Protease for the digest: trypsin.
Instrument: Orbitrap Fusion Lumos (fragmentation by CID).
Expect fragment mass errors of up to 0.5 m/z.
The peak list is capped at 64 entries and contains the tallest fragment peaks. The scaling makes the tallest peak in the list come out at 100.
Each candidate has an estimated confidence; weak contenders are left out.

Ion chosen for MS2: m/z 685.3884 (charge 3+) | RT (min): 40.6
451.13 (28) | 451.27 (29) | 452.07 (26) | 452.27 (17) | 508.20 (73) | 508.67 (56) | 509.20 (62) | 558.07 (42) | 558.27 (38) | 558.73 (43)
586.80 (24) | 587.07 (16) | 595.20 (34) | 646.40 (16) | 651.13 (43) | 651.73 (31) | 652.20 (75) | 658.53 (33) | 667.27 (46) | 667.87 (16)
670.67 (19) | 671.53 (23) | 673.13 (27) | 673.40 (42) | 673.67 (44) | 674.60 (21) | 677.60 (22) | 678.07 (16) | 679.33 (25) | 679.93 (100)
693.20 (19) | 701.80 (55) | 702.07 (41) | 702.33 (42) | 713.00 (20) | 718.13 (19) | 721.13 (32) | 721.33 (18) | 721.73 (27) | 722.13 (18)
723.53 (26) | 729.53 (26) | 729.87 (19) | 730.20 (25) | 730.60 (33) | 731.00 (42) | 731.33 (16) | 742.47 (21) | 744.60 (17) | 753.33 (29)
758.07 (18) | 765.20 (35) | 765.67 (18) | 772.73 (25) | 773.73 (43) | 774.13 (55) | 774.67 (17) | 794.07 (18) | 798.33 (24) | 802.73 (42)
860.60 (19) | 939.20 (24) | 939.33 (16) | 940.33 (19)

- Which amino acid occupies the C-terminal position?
  K = lysine.

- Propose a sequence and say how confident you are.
  [TMTpro]-HQSFVLVGETGSGK[TMTpro] (confident)

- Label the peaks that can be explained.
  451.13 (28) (unknown) | 451.27 (29) (y1) | 452.07 (26) (unknown) | 452.27 (17) (unknown) | 508.20 (73) (y2) | 508.67 (56) (b6++) | 509.20 (62) (unknown) | 558.07 (42) (unknown) | 558.27 (38) (unknown) | 558.73 (43) (b7++)
586.80 (24) (b8++) | 587.07 (16) (unknown) | 595.20 (34) (y3) | 646.40 (16) (unknown) | 651.13 (43) (b9++) | 651.73 (31) (unknown) | 652.20 (75) (y4) | 658.53 (33) (unknown) | 667.27 (46) (unknown) | 667.87 (16) (unknown)
670.67 (19) (unknown) | 671.53 (23) (unknown) | 673.13 (27) (unknown) | 673.40 (42) (unknown) | 673.67 (44) (unknown) | 674.60 (21) (unknown) | 677.60 (22) (unknown) | 678.07 (16) (unknown) | 679.33 (25) (unknown) | 679.93 (100) (unknown)
693.20 (19) (unknown) | 701.80 (55) (b10++) | 702.07 (41) (unknown) | 702.33 (42) (unknown) | 713.00 (20) (unknown) | 718.13 (19) (unknown) | 721.13 (32) (unknown) | 721.33 (18) (unknown) | 721.73 (27) (unknown) | 722.13 (18) (unknown)
723.53 (26) (unknown) | 729.53 (26) (unknown) | 729.87 (19) (unknown) | 730.20 (25) (unknown) | 730.60 (33) (b11++) | 731.00 (42) (unknown) | 731.33 (16) (unknown) | 742.47 (21) (unknown) | 744.60 (17) (unknown) | 753.33 (29) (y5)
758.07 (18) (unknown) | 765.20 (35) (unknown) | 765.67 (18) (unknown) | 772.73 (25) (unknown) | 773.73 (43) (unknown) | 774.13 (55) (b12++) | 774.67 (17) (unknown) | 794.07 (18) (unknown) | 798.33 (24) (unknown) | 802.73 (42) (b13++)
860.60 (19) (unknown) | 939.20 (24) (unknown) | 939.33 (16) (y7) | 940.33 (19) (unknown)

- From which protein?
  ATP-dependent RNA helicase DHX15 (DHX15, O43143), residues 153 to 166.